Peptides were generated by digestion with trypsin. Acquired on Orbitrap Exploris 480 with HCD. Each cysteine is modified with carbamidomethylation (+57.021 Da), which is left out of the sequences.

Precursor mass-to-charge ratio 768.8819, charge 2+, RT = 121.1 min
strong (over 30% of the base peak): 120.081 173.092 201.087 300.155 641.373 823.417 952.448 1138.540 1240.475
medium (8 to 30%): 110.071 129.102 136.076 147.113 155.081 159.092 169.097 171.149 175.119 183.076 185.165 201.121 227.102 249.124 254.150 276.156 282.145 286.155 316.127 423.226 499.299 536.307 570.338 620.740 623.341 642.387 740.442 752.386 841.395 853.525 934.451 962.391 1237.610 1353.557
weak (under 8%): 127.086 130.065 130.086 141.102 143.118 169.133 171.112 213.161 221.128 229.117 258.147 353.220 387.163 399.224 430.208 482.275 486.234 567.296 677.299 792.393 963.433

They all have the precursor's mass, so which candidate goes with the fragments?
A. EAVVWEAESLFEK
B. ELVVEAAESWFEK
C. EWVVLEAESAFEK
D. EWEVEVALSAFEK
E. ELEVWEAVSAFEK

A, EAVVWEAESLFEK. Series b and y, matched ions: 12 for A, 3 for B, 4 for C, 4 for D and 3 for E.

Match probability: 99%
Peak assignments: 201.087 b2, 300.155 b3, 1138.540 y9, 120.081 Imm-F, 823.417 y7, 173.092 a2, 423.226 y3, 159.092 Imm-W, 183.076 b2-H2O, 623.341 y5, 1237.610 y10, 282.145 b3-H2O, 129.102 y1-H2O, 147.113 y1, 752.386 y6, 536.307 y4, 201.121 internal SL, 316.127 internal WE, 286.155 internal VW, 276.156 y2, 934.451 y8-H2O, 130.086 y1-NH3, 399.224 b4, 258.147 y2-H2O, 387.163 internal WEA, 486.234 internal VWEA, 567.296 b5-H2O, 143.118 internal AV-CO, 171.112 internal AV